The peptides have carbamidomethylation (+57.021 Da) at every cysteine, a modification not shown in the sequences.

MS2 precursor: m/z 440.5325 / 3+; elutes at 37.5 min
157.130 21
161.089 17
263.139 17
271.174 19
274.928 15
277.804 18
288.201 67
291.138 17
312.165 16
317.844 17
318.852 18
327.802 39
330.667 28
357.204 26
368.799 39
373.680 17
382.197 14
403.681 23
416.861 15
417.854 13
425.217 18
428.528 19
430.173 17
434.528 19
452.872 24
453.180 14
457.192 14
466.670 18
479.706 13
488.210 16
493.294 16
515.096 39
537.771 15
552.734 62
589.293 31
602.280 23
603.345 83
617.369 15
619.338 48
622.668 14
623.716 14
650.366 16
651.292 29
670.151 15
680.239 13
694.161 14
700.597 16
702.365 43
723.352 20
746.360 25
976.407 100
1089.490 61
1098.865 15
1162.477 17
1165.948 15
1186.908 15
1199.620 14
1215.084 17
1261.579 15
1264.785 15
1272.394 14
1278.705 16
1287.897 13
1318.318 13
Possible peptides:
#1 ETLDDSPYSHR, 90%
Molecular formula: C55H82N16O22
Explained intensity: 15%
Cleavages seen: 3 of 10
Order not shown by the fragments: E1-T2, S6-R11
Explained peaks: 976.407 (y8), 1089.490 (y9), 746.360 (y6), 434.528 (prec-H2O+++), 373.680 (y6++), 479.706 (y8-H2O++)

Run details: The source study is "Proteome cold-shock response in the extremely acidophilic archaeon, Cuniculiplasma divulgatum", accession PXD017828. The sample material stems from Cuniculiplasma divulgatum. Experimental condition: strain: S5 (JCM 30642T); material: cells; medium: modified DSMZ medium 88. Digest: trypsin.